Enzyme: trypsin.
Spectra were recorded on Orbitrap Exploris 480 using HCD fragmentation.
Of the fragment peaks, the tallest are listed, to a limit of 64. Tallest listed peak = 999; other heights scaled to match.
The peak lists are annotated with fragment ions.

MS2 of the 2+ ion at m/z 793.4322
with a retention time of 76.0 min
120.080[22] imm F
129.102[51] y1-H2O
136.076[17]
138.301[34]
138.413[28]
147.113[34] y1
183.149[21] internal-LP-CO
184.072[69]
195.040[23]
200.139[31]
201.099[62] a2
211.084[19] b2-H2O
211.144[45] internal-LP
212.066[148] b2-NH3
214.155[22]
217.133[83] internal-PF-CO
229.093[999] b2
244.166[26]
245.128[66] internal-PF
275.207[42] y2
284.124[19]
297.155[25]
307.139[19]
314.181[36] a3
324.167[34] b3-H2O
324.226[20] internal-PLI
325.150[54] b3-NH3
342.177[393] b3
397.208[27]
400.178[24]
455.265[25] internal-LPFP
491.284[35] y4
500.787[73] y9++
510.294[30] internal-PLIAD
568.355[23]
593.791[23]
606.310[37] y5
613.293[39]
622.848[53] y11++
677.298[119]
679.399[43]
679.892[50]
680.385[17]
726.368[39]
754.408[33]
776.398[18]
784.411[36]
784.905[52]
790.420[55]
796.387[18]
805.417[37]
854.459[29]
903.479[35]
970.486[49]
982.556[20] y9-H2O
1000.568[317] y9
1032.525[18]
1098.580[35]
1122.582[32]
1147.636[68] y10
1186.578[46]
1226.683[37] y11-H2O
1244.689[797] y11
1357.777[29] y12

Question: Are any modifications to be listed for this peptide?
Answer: No, none.

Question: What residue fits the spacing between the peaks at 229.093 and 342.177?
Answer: Between the peaks lies a gap of 113.084, matching leucine or isoleucine (L/I), for which the residue mass is 113.084.

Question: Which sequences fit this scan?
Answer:
1. NNLPFPLIADTDKK: 99%

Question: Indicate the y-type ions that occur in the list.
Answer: y1, y2, y4, y5, y9, y10, y11 and y12.